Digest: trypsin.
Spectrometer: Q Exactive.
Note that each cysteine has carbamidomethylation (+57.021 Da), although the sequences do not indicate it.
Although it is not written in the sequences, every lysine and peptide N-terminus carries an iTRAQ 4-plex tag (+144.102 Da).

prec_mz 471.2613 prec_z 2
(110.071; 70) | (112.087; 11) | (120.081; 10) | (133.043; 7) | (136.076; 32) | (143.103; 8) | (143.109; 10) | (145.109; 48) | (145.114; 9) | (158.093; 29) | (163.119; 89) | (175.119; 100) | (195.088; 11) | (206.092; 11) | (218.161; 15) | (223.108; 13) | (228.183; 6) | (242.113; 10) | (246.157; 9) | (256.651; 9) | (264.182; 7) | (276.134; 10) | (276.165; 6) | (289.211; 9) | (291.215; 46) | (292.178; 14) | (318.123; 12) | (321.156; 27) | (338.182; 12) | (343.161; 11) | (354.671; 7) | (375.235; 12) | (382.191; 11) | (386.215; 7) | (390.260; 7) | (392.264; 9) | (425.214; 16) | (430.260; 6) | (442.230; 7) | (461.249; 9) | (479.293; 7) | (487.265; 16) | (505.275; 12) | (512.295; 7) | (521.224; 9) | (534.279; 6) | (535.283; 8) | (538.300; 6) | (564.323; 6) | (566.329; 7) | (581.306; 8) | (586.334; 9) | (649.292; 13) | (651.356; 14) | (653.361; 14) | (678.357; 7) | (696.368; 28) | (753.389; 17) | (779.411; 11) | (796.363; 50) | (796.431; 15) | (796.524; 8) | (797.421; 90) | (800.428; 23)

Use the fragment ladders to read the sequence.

Precursor (2+) at m/z 471.2613: neutral mass 940.508 Da.

y series, read from the C-terminus, beginning at water plus a proton (19.018):
y1 175.119: +156.101 = R
y2 338.182: +163.063 = Y
y4 538.300: +200.118 = a gap consistent with L/I + S, or T + V
y6 696.368: +158.068 = a gap consistent with A + S, or G + T
What is left from the last y ion to MH+: 245.15 = T with the terminal +144.10

The b series goes from the N-terminus, and its starting value is a proton (1.007):
b1 246.157: +245.150 = T with the terminal +144.10
b ion 505.275: +259.118 = a gap consistent with C(+57.02) + V, or M + Q
Subtract the last b ion from the whole peptide (MH+, less water): 418.23 = a gap of unknown composition

Across the two ladders, b 505.275 to the complement of y 538.300: 101.05 = T
Across the two ladders, b 505.275 to the complement of y 338.182: 99.07 = V

Result: T{158.068}TVYR, incomplete where a mass is shown.

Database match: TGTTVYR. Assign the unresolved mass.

GT weighs 158.069, for the gap of 158.068.
The whole peptide comes to 940.510 Da, against 940.508 measured.

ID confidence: 0.99
Annotated peaks: y(1) = 175.12, tag ion = 145.11, imm. Y = 136.08, y(1)-NH3 = 158.09, y(6) = 696.37, y(2)-NH3 = 321.16, b(4)-H2O = 487.27, a(1) = 218.16, y(2) = 338.18, b(4) = 505.28, imm. R-NH3 = 112.09, b(1) = 246.16, b(5)-H2O = 586.33, y(6)-H2O = 678.36, b(3)-H2O = 386.22, y(4) = 538.30